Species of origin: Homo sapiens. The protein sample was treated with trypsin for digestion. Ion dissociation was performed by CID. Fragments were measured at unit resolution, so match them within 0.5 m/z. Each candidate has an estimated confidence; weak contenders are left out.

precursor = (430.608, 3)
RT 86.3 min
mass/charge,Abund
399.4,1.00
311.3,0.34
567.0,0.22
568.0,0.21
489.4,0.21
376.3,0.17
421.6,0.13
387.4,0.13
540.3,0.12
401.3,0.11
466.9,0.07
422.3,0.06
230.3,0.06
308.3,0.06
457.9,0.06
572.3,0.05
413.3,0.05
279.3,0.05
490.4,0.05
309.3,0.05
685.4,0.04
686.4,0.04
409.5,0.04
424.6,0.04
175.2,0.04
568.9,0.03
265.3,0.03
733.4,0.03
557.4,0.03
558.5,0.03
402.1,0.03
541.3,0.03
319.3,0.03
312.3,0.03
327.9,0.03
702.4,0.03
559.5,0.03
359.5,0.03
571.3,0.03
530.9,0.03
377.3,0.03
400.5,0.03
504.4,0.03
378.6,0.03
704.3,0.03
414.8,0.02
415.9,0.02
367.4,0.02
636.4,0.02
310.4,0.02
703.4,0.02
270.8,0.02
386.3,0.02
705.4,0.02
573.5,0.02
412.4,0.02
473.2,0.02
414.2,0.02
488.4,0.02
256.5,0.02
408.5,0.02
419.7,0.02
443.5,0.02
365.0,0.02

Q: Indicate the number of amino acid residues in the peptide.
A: Length: 7 residues.

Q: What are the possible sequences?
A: [+229.1629]-RGNPFLK[+229.1629] [confident]

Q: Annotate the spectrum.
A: 376.3 is y_1, 489.4 is y_2, 733.4 is y_4, 386.3 is b_1, 557.4 is b_3, 401.3 is b_5(2+), 540.3 is b_3-NH3, 377.3 is y_1 iso1, 490.4 is y_2 iso1, 541.3 is b_3-NH3 iso1

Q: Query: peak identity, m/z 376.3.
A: The ion at m/z 376.3 is y_1, corresponding to the last residue (K), charge 1+.

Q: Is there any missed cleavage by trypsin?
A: Missed after R1; count 1.